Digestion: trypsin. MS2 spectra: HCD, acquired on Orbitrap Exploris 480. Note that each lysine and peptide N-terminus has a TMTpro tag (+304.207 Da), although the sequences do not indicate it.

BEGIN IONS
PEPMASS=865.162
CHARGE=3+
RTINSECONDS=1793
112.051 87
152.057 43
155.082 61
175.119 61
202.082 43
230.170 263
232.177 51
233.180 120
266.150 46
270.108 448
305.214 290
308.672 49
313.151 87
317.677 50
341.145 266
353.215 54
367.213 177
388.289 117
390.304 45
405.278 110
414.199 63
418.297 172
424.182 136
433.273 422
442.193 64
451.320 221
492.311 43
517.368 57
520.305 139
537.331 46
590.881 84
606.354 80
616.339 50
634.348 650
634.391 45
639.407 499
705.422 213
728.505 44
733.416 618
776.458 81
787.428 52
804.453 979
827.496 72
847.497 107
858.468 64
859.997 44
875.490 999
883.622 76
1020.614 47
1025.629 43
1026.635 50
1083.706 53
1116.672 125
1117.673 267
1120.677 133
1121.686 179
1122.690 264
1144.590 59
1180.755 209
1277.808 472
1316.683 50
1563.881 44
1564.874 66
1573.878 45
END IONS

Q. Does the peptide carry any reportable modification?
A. No, none.

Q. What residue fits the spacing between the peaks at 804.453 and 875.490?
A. Gap: 71.037 | Match: alanine (A) | Residue mass: 71.037

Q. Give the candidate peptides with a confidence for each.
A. QSNVAAPGDATPPAEKK, 0.99

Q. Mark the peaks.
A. 155.08: internal-PG | 202.08: internal-SN | 266.15: internal-PPA | 270.11: internal-PGD | 305.21: cleaved tag | 341.15: internal-APGD | 405.28: a1 | 433.27: b1 | 442.19: internal-PGDAT | 451.32: y1 | 492.31: a2 | 520.31: b2 | 590.88: y5++ | 606.35: a3 | 616.34: b3-H2O | 634.35: b3 | 639.41: y6++ | 705.42: a4 | 733.42: b4 | 776.46: a5 | 787.43: b5-NH3 | 804.45: b5 | 827.50: internal-PPAEK | 847.50: a6 | 858.47: b6-NH3 | 860.00: y11++ | 875.49: b6 | 883.62: y2 | 1083.71: y4 | 1144.59: b9 | 1180.76: y5 | 1277.81: y6 | 1316.68: b11